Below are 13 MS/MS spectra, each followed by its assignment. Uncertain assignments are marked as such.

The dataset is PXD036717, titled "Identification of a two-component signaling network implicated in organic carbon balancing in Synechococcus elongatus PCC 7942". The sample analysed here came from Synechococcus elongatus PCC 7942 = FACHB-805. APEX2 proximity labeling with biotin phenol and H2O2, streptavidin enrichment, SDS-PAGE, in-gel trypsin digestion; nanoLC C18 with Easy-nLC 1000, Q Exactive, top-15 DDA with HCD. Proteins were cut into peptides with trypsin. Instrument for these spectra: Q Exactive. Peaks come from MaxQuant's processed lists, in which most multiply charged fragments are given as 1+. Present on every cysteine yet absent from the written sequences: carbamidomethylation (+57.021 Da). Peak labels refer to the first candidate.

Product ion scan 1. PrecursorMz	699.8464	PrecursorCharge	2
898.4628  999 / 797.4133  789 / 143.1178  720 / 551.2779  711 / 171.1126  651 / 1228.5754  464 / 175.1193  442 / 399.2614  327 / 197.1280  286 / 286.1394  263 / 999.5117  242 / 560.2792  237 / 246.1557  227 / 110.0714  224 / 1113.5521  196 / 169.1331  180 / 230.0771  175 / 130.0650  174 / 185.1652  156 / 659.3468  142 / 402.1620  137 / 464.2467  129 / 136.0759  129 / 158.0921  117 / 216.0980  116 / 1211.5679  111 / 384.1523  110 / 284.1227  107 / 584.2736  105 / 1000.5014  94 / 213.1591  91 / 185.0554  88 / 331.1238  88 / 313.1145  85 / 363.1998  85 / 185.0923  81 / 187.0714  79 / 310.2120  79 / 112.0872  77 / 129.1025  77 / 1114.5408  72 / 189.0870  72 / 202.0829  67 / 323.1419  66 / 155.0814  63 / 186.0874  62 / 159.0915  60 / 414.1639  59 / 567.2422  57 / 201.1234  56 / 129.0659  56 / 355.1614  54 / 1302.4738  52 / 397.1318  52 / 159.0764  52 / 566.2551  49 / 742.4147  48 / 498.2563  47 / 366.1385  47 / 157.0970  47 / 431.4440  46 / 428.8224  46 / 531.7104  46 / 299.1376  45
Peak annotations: 112.0872 (imm(R-NH3)), 143.1178 (a2), 158.0921 (y1-NH3), 159.0764 (int. AD-CO), 171.1126 (b2), 175.1193 (y1), 187.0714 (int. AD), 189.0870 (int. ST), 201.1234 (int. TV), 202.0829 (int. DN-CO), 216.0980 (int. NT), 230.0771 (int. DN), 286.1394 (b3), 313.1145 (int. DNT-H2O), 331.1238 (int. DNT), 363.1998 (y3), 402.1620 (int. ADNT), 464.2467 (y4), 551.2779 (y5), 584.2736 (b6-H2O), 797.4133 (y7), 898.4628 (y8), 999.5117 (y9), 1113.5521 (y10), 1228.5754 (y11)
Proposed sequence: VADNTTVFSTSTR
Certainty: almost certain
Competing matches: nothing close
From protein: Aconitate hydratase B (Synpcc7942_0903, Q31PT6)

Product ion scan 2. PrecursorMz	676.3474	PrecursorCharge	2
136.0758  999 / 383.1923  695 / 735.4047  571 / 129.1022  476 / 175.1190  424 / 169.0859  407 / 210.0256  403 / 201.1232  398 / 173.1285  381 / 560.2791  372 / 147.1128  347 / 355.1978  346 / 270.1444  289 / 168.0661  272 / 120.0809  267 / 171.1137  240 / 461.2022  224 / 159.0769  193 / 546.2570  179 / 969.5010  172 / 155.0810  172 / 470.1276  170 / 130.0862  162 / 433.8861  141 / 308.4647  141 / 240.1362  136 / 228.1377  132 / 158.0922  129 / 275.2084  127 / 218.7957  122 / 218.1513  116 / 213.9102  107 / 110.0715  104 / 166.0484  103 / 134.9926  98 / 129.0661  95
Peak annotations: 120.0809 (imm(F)), 129.1022 (y1-H2O), 130.0862 (y1-NH3), 136.0758 (imm(Y)), 147.1128 (y1), 270.1444 (int. APT), 275.2084 (y2), 355.1978 (a4), 383.1923 (b4), 461.2022 (int. PTFD), 546.2570 (b5), 735.4047 (y6), 969.5010 (y8)
Proposed sequence: [Gln->pyro-Glu]-QSALYAPTFDKK
Certainty: highly likely
Competing matches: nothing close

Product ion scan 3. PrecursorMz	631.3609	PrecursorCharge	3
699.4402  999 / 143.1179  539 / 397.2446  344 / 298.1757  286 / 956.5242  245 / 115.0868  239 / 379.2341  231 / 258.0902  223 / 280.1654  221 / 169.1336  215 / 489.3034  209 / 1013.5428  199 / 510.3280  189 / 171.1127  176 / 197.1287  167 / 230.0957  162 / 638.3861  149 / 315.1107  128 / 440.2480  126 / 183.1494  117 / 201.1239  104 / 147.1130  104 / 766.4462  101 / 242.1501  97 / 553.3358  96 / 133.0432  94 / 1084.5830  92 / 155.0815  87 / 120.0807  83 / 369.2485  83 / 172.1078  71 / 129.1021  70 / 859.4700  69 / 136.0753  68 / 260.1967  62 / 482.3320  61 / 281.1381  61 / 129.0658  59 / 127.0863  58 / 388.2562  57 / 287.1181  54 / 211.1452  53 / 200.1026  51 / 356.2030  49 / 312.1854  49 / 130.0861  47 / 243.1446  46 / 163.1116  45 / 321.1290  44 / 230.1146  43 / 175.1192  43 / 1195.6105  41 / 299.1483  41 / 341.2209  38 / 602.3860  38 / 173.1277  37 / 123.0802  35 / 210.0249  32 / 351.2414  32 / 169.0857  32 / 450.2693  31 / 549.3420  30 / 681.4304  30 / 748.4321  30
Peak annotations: 129.1021 (y1-H2O), 130.0861 (y1-NH3), 133.0432 (imm(C(cam))), 143.1179 (a2), 147.1130 (y1), 171.1127 (b2), 260.1967 (y2), 280.1654 (int. PVT-H2O), 298.1757 (int. PVT), 315.1107 (int. GPC), 341.2209 (y6-H2O^2), 388.2562 (y3), 397.2446 (int. VPVT), 440.2480 (int. PITQ), 450.2693 (b5-H2O), 489.3034 (y4), 510.3280 (int. PVTVI), 549.3420 (b6-H2O), 553.3358 (int. PITQI), 602.3860 (y5), 638.3861 (int. PVTVIQ), 681.4304 (y6-H2O), 699.4402 (y6), 859.4700 (y7), 956.5242 (y8), 1013.5428 (y9), 1084.5830 (y10), 1195.6105 (y11-NH3)
Proposed sequence: AVPVTVIQAGPCPITQIK
Certainty: almost certain
Competing matches: nothing close
From protein: Large ribosomal subunit protein uL3 (rplC, Q31L07)

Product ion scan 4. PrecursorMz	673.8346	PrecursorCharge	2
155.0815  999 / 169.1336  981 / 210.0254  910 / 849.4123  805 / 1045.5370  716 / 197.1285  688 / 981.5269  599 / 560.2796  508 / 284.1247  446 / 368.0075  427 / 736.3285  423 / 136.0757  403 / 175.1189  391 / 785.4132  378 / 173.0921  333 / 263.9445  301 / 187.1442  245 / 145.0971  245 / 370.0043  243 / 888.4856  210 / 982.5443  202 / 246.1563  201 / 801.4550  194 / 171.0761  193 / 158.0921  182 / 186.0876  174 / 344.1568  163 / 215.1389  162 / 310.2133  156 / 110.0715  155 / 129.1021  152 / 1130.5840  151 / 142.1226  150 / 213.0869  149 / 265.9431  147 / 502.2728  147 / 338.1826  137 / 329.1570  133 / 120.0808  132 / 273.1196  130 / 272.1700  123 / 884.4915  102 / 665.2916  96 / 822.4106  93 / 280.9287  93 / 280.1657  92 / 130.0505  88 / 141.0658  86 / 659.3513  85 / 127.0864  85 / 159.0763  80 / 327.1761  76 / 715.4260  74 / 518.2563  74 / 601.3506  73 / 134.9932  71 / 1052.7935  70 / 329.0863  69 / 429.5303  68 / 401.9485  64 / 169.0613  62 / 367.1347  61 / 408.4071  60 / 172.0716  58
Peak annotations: 145.0971 (a2), 155.0815 (b2-H2O), 173.0921 (b2), 284.1247 (b3-H2O), 310.2133 (int. PVL), 518.2563 (y4), 665.2916 (y5), 736.3285 (y6), 785.4132 (y7-CH4SO), 849.4123 (y7), 1045.5370 (y9)
Proposed sequence: ATEPVLAM[Oxidation]RDLD
Certainty: almost certain
Competing matches: nothing close

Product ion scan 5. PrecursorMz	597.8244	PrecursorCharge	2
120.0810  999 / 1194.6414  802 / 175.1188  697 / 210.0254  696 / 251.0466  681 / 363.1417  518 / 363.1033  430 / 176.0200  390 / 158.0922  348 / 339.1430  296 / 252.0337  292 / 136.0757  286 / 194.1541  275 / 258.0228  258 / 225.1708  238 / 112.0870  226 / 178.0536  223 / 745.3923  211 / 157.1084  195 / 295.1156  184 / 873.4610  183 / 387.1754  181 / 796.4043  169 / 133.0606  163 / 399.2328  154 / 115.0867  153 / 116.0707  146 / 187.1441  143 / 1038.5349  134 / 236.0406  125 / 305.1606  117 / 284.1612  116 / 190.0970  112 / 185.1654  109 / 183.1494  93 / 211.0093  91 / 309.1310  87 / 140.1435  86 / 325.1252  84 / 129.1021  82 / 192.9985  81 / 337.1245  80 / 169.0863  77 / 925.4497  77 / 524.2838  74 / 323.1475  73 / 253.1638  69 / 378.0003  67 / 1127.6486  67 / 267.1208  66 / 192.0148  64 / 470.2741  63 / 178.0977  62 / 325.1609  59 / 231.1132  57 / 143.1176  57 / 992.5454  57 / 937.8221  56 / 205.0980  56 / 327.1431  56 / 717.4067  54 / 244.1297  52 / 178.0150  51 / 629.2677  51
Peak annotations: 112.0870 (imm(R-NH3)), 120.0810 (imm(F)), 157.1084 (y1-H2O), 158.0922 (y1-NH3), 175.1188 (y1), 253.1638 (b2-NH3), 305.1606 (y2-NH3), 399.2328 (b3), 470.2741 (b4), 524.2838 (b5-NH3), 717.4067 (a7), 745.3923 (b7), 796.4043 (y7), 873.4610 (b8), 925.4497 (y8), 1038.5349 (y9), 1194.6414 (p)
Proposed sequence: RLEAAGFQFR
Certainty: almost certain
Competing matches: nothing close
From protein: Cell division inhibitor (SEA0049, Q8GIS3)

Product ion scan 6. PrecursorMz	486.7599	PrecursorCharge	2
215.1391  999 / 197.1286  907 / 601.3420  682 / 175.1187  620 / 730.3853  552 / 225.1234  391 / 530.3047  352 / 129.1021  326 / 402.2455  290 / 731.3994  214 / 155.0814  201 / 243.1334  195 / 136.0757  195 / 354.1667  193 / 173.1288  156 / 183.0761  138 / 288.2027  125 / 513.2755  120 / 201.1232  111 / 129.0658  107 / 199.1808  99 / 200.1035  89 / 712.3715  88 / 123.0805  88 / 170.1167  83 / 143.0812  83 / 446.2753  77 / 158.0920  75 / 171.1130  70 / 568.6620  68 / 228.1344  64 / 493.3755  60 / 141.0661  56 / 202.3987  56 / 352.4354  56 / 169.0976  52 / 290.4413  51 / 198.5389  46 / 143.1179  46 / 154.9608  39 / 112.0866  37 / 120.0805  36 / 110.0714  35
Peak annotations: 112.0866 (imm(R-NH3)), 158.0920 (y1-NH3), 175.1187 (y1), 200.1035 (int. AQ), 215.1391 (a2), 225.1234 (b2-H2O), 228.1344 (int. NI), 243.1334 (b2), 288.2027 (y2), 354.1667 (b3-H2O), 402.2455 (y3), 513.2755 (y4-NH3), 530.3047 (y4), 601.3420 (y5), 712.3715 (y6-H2O), 730.3853 (y6)
Proposed sequence: ELEAQNIR
Certainty: almost certain
Competing matches: nothing close

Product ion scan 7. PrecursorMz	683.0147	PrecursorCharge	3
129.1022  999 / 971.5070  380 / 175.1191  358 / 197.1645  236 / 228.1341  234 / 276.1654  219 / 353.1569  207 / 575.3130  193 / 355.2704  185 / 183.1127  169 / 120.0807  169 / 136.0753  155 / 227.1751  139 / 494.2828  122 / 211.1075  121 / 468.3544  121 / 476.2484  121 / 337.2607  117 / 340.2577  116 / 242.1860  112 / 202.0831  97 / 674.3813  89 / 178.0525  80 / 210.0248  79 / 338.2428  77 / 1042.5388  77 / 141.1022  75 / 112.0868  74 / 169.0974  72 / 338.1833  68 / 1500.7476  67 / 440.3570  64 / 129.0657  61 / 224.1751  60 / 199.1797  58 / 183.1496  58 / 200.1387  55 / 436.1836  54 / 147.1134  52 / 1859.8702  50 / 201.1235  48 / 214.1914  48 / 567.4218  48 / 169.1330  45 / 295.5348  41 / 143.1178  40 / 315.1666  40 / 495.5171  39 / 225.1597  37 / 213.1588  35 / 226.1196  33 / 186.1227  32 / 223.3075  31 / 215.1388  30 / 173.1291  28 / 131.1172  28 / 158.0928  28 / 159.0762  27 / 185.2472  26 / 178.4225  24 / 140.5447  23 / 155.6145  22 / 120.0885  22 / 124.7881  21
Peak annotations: 112.0868 (imm(R-NH3)), 120.0807 (imm(F)), 158.0928 (y1-NH3), 175.1191 (y1), 200.1387 (a2), 211.1075 (b2-NH3), 228.1341 (b2), 276.1654 (y2), 315.1666 (b3), 436.1836 (int. SSNF), 476.2484 (y4), 575.3130 (y5), 674.3813 (y6), 971.5070 (y9), 1042.5388 (y10)
Proposed sequence: LNSSNFVDKAPAEVVAETR
Certainty: highly likely
Competing matches: nothing close
From protein: Valine--tRNA ligase (valS, Q5N3J4)

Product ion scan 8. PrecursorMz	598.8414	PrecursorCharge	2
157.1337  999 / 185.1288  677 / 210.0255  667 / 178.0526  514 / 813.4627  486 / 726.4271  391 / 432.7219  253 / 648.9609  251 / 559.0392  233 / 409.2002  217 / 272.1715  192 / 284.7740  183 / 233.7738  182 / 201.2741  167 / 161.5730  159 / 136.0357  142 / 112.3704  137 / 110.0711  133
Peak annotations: 157.1337 (a2), 185.1288 (b2), 272.1715 (y2), 726.4271 (y6), 813.4627 (y7)
Proposed sequence: AIAQSPTQKPR
Certainty: highly likely
Competing matches: nothing close

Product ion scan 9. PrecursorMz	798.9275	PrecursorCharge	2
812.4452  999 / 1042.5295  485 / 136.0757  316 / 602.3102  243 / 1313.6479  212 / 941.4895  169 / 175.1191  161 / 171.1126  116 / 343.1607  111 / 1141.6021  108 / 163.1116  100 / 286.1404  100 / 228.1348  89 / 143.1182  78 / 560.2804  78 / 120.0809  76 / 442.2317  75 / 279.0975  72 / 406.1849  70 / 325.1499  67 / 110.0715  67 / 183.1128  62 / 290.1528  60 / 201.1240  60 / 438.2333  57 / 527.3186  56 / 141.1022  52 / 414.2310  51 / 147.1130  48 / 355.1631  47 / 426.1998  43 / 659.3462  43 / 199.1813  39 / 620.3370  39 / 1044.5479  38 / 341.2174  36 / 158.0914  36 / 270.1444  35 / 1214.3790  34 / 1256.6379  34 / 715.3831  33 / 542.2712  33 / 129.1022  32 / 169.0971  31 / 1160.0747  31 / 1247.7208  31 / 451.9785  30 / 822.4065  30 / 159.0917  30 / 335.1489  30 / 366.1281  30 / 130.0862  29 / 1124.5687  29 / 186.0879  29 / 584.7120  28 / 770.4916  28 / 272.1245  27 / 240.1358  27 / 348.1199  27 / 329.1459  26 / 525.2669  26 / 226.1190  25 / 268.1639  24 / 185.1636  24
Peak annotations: 143.1182 (a2), 158.0914 (y1-NH3), 171.1126 (b2), 175.1191 (y1), 183.1128 (int. VT-H2O), 201.1240 (int. VT), 228.1348 (int. GIG), 268.1639 (int. PVA), 272.1245 (int. GDV), 286.1404 (int. IGD), 335.1489 (y2), 341.2174 (b4), 343.1607 (int. GIGD), 406.1849 (y3), 438.2333 (b5-H2O), 602.3102 (y5), 715.3831 (y6), 812.4452 (y7), 941.4895 (y8), 1042.5295 (y9), 1124.5687 (y10-NH3), 1141.6021 (y10), 1256.6379 (y11), 1313.6479 (y12)
Proposed sequence: LGIGDVTEPLPVACR
Certainty: almost certain
Competing matches: nothing close
From protein: LL-diaminopimelate aminotransferase (dapL, Q31PY6)

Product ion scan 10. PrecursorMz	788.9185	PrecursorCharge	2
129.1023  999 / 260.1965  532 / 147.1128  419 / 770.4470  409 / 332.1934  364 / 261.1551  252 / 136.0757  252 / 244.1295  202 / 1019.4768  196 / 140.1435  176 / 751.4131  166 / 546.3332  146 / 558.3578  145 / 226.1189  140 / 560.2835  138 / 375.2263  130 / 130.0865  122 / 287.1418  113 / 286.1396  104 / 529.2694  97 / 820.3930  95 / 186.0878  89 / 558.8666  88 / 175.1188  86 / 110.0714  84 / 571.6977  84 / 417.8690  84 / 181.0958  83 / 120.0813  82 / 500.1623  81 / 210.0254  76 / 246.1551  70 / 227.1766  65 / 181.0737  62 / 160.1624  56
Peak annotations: 129.1023 (y1-H2O), 130.0865 (y1-NH3), 136.0757 (imm(Y)), 147.1128 (y1), 226.1189 (b3-NH3), 244.1295 (y2-NH3), 261.1551 (y2), 332.1934 (y3), 558.3578 (y5), 1019.4768 (b11)
Proposed sequence: KGGGGYEGAEILIANK
Certainty: highly likely
Competing matches: nothing close
From protein: HNH nuclease domain-containing protein (Synpcc7942_2307, Q31KT2)

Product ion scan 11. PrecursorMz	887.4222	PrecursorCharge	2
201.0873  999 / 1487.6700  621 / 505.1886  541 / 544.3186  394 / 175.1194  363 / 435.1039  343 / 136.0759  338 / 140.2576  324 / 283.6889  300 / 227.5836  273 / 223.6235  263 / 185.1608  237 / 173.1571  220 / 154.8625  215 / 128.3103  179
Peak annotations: 175.1194 (y1), 201.0873 (b2), 544.3186 (y5)
Proposed sequence: AEIEGEMGDAQVGLQAR
Certainty: about even
Competing matches: nothing close

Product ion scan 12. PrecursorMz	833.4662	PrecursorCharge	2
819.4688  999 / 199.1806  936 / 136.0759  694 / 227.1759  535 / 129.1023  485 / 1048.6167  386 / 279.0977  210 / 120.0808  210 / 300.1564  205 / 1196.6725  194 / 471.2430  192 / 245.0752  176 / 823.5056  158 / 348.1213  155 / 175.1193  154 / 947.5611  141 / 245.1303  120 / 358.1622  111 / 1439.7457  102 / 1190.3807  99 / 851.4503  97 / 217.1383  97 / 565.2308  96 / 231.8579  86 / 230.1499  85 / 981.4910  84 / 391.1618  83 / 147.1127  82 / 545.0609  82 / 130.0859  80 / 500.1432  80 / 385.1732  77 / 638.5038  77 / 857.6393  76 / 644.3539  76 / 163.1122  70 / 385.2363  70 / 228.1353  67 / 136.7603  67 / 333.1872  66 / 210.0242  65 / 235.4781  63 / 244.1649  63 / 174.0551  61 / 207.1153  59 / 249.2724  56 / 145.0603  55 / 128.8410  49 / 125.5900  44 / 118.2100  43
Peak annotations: 120.0808 (imm(F)), 175.1193 (y1), 199.1806 (a2), 227.1759 (b2), 230.1499 (int. TK), 245.0752 (int. ED), 358.1622 (int. LED), 471.2430 (b4), 819.4688 (y7), 947.5611 (y8), 1048.6167 (y9), 1439.7457 (y12)
Proposed sequence: ILEDFTKPLSLSFR
Certainty: highly likely
Competing matches: nothing close
From protein: ATP synthase subunit a (atpB, Q31RF6)

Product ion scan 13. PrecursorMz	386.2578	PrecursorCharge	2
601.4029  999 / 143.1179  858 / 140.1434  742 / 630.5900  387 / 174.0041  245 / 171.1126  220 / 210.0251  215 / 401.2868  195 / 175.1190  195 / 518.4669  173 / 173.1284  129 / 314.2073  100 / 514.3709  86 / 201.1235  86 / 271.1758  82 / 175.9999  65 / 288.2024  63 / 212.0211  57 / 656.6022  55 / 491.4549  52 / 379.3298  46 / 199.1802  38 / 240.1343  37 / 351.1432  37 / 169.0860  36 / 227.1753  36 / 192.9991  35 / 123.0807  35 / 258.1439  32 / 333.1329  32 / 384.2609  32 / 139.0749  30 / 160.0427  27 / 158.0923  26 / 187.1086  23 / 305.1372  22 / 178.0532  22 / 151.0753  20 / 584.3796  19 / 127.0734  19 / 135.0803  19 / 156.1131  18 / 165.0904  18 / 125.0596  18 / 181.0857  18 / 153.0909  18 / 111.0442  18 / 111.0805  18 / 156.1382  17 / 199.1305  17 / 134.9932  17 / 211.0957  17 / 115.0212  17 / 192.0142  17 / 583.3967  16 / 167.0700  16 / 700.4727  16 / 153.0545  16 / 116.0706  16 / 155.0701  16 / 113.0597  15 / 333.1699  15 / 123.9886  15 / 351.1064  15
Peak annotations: 143.1179 (a2), 158.0923 (y1-NH3), 171.1126 (b2), 173.1284 (int. SL-CO), 175.1190 (y1), 187.1086 (int. VS), 199.1802 (int. LL-CO), 201.1235 (int. SL), 227.1753 (int. LL), 240.1343 (b3-H2O), 258.1439 (b3), 271.1758 (y2-NH3), 288.2024 (y2), 314.2073 (int. SLL), 384.2609 (y3-NH3), 401.2868 (y3), 514.3709 (y4), 583.3967 (y5-H2O), 584.3796 (y5-NH3), 601.4029 (y5), 700.4727 (y6)
Proposed sequence: AVSLLIR
Certainty: almost certain
Competing matches: nothing close